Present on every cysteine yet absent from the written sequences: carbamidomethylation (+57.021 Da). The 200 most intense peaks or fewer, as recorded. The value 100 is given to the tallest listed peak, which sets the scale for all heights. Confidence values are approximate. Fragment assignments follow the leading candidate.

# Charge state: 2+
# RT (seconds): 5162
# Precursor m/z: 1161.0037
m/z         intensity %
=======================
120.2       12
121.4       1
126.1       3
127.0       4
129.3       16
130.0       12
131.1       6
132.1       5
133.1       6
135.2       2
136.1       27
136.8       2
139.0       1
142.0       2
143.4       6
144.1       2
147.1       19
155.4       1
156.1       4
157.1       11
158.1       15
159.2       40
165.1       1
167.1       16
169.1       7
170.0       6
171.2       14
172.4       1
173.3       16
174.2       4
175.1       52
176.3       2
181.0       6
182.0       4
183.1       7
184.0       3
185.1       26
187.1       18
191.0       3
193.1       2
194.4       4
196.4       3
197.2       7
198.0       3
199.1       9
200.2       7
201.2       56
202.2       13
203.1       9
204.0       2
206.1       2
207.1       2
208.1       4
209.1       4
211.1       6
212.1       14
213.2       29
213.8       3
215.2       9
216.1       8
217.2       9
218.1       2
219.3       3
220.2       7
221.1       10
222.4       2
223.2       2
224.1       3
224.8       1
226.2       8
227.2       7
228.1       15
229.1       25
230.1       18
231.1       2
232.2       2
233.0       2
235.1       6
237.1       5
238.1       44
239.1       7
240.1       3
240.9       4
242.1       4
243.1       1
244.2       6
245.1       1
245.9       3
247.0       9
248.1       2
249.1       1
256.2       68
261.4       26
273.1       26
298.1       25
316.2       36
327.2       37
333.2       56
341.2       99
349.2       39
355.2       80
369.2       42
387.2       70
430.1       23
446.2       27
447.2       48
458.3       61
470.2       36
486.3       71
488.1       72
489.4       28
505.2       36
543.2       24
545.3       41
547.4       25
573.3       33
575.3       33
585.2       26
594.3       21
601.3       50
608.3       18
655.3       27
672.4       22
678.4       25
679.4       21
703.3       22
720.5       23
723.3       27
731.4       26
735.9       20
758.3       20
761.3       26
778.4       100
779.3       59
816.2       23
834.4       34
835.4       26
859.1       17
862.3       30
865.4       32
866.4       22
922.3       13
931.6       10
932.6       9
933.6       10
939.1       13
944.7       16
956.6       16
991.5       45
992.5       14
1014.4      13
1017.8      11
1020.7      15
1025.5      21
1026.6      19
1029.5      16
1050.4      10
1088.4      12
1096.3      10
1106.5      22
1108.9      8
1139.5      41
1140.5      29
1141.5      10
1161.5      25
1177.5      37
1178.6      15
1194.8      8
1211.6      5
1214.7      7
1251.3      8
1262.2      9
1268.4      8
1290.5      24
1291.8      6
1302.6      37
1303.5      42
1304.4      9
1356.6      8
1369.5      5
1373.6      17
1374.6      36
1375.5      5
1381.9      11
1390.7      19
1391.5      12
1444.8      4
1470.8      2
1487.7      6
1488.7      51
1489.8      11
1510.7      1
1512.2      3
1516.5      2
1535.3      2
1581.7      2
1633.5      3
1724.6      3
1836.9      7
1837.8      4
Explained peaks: 147.1 is y1; 333.2 is y2; 447.2 is y3; 594.3 is y4; 778.4 is y6; 865.4 is y7; 1025.5 is y8; 1139.5 is y9; 1302.6 is y10; 1373.6 is y11; 939.1 is y15^2; 201.2 is b2; 316.2 is y2-NH3; 1356.6 is y11-NH3; 183.1 is b2-H2O; 173.3 is a2; 120.2 is Imm-F; 136.1 is Imm-Y; 159.2 is Imm-W; 779.3 is y6 13C; 866.4 is y7 13C; 1140.5 is y9 13C
Assignment: AEFPDQM(+15.99)LAYNCSPSFNWK (almost certain, 99%)
Matched intensity: 20% | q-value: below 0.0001 | Taxon: Mycolicibacterium smegmatis | Precursor neutral mass: 2319.993 Da | Order taken from the database: A1-E2, F3-P4, D5-L8, P14-S15

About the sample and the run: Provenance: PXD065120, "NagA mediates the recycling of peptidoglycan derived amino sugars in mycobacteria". Sample: Mycolicibacterium smegmatis. Recorded for this sample: material: whole cells; medium: Middlebrook 7H9; time: mid-exponential phase (OD600 0.8); genotype: wild type. The digesting enzyme was trypsin. The mass spectrometer was Orbitrap Fusion. MS2 resolution: low (0.5 m/z tolerance).